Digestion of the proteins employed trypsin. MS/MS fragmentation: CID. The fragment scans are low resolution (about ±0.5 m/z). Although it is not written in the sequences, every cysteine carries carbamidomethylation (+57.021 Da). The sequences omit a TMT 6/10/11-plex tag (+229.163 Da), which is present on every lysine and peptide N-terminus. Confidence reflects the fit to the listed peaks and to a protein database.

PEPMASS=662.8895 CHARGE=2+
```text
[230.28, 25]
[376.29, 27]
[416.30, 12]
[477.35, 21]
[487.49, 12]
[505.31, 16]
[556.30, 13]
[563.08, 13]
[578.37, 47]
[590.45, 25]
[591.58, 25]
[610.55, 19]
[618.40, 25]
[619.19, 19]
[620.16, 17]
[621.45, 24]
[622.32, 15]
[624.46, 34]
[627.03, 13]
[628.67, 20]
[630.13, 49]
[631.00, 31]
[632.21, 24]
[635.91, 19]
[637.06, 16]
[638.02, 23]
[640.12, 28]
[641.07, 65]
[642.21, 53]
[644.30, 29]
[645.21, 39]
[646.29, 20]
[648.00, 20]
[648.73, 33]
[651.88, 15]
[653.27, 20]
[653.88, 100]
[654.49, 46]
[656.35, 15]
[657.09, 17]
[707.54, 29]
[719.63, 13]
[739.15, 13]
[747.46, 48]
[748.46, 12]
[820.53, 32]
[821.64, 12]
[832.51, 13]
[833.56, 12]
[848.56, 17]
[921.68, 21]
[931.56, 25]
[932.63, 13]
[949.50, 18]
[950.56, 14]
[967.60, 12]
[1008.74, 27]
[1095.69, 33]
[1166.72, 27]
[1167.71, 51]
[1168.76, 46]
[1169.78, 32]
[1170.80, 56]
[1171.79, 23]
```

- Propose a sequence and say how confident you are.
  SSTLETTK
Assignment confidence: 99%
Next best: none close

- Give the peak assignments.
  precursor-H2O(2+) (653.88), b5 (747.46), y3 (578.37), y5 (820.53), y4 (707.54), y1 or a2 (376.29), y7 (1008.74), b4 (618.40), a4 (590.45), b7-H2O (931.56), y2 or a3 (477.35), y6 (921.68), b7 (949.50), b6 (848.56), b3 (505.31), b7 isotope (950.56), b7-H2O isotope (932.63), b5 isotope (748.46), y5 isotope (821.64)

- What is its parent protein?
  Probable JmjC domain-containing histone demethylation protein 2C (JMJD1C, Q15652), residues 693 to 700.

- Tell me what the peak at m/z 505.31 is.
  The peak at m/z 505.31 is b3: the first 3 residues (SST), charge 1+.